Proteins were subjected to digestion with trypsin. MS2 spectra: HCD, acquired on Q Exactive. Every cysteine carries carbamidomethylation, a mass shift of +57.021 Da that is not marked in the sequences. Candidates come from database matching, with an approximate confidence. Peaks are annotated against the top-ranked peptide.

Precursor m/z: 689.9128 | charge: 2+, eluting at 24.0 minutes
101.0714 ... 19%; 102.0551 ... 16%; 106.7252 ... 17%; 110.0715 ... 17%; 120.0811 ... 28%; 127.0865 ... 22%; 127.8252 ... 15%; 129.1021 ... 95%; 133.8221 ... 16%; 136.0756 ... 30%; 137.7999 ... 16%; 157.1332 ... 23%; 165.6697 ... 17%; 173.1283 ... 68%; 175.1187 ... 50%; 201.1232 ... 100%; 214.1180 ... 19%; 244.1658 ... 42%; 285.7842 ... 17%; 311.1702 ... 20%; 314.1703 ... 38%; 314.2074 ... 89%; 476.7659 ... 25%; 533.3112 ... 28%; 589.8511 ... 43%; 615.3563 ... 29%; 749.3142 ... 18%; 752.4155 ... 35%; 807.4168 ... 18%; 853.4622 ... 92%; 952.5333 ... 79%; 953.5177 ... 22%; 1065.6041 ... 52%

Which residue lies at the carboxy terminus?
Arginine, R.

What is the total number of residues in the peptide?
It has 13 residues.

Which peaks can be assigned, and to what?
175.1187 = y1 +R, 615.3563 = y6, 752.4155 = y7 +H, 853.4622 = y8 +T, 952.5333 = y9 +V, 476.7659 = y9 2+, 533.3112 = y10 2+ +I, 589.8511 = y11 2+ +I, 201.1232 = b2 +TV, 314.2074 = b3 +I, 173.1283 = a2, 110.0715 = imm(H)

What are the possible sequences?
TVIIVTHNAAIAR
Probability correct: 0.99

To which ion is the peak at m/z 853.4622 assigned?
You are looking at y8 at m/z 853.4622, which corresponds to the last 8 residues (THNAAIAR), charge 1+.

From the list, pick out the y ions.
y1, y6, y7, y8, y9, y10 and y11.

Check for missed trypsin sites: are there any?
No, none.

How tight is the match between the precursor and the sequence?
m/z calculated: 689.9119. Resulting error: +1.3 ppm.